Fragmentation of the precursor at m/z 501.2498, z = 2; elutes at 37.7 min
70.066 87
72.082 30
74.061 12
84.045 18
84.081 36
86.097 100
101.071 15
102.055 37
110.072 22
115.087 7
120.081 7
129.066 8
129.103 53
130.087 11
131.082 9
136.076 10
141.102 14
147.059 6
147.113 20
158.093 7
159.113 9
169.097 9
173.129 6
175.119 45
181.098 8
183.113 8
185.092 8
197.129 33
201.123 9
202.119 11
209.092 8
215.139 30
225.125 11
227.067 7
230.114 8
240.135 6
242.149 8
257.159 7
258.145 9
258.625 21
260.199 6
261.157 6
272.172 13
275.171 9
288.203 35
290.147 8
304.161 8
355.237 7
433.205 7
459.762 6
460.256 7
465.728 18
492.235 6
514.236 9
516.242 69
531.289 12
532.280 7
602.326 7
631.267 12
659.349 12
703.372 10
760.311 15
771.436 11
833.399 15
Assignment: APC[Propionamide]QAGDLR [0.90]
PTMs: propionamide on C3 | Theoretical neutral mass: 1000.4760 Da | Explained intensity: 36% | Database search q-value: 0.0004 | Protein match: Transcription factor SOX-2 (SOX2, P48431) | Taxon: Homo sapiens | Observed mass: 1000.485 Da
Fragment annotation:
* 70.066 = imm(P)
* 84.045 = imm(Q-NH3)
* 86.097 = imm(L/I)
* 101.071 = imm(Q)
* 141.102 = a2
* 158.093 = y1-NH3
* 169.097 = b2
* 175.119 = y1
* 288.203 = y2
* 460.256 = y4
* 465.728 = y8++
* 531.289 = y5
* 659.349 = y6
* 833.399 = y7

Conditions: Biological source: Homo sapiens. Experimental condition: material: anti-Flag immunoprecipitate from whole-cell lysate; extract: Flag affinity pull-down, SDS-PAGE gel bands. Cleaved with trypsin. Instrument = Q Exactive HF; fragmentation = HCD.